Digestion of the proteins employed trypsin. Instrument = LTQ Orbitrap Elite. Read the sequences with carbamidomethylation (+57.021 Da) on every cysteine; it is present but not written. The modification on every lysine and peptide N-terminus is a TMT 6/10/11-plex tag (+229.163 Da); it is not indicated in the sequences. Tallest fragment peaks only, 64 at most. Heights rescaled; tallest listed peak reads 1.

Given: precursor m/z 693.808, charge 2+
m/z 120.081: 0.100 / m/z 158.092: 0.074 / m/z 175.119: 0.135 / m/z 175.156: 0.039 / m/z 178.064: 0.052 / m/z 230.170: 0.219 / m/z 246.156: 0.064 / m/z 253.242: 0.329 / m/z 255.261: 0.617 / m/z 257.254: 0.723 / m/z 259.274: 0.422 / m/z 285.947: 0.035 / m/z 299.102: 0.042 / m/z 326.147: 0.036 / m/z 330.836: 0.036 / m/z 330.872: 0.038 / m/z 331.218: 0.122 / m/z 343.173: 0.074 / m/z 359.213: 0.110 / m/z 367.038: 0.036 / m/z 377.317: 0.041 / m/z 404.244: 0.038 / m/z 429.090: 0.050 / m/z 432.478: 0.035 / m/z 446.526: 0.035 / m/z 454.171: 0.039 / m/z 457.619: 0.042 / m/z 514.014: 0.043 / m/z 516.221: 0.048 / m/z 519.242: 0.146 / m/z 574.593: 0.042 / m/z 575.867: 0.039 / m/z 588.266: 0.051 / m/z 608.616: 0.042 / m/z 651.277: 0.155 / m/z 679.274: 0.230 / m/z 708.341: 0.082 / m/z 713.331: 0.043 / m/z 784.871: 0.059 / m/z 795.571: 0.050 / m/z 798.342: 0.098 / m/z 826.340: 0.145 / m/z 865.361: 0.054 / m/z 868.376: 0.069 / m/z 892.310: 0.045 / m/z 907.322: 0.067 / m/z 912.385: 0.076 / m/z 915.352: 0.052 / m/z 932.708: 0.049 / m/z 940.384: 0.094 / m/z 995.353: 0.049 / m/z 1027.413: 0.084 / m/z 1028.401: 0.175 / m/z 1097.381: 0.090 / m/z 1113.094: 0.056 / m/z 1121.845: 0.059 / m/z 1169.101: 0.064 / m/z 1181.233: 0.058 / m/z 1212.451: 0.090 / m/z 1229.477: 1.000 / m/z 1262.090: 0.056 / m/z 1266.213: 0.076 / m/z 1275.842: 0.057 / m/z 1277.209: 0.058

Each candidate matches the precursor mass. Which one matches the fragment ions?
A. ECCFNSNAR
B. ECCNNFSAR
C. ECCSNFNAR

Chosen: A (ECCFNSNAR). Totals of matched b and y ions: 11 for A, 8 for B and 9 for C.

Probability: 99%
Matched peaks: F immonium 120.081, y_1-NH3 158.092, y_1 175.119, cleaved tag 230.170, y_2 246.156, a_1 331.218, y_3-NH3 343.173, b_1 359.213, b_2 519.242, a_3 651.277, b_3 679.274, y_6 708.341, a_4 798.342, b_4 826.340, y_7 868.376, a_5 912.385, b_5 940.384, b_6 1027.413, y_8 1028.401